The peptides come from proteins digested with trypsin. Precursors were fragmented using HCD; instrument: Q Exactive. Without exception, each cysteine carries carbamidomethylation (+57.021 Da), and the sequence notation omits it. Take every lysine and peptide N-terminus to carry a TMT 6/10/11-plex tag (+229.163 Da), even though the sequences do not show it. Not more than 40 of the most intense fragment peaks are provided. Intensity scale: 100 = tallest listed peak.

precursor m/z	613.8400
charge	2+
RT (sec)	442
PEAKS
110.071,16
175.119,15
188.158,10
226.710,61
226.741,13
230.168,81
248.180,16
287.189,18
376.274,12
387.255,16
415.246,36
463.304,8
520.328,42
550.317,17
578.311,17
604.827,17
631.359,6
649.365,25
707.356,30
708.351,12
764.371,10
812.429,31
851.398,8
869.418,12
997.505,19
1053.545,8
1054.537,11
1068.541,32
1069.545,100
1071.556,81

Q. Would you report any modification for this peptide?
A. The answer is no.

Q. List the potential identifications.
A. GQYEGSK
Confidence in the match: confident

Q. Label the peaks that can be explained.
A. 376.274 (y1), 463.304 (y2), 520.328 (y3), 649.365 (y4), 812.429 (y5), 287.189 (b1), 415.246 (b2), 578.311 (b3), 707.356 (b4), 764.371 (b5), 851.398 (b6), 631.359 (y4-H2O), 387.255 (a2), 550.317 (a3), 604.827 (precursor-H2O++), 230.168 (intact tag), 708.351 (b4 iso1)

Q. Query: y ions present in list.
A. y1, y2, y3, y4 and y5.

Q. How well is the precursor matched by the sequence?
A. Error in ppm: -4.4 (calculated m/z 613.8427).

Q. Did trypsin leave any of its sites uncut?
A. None present.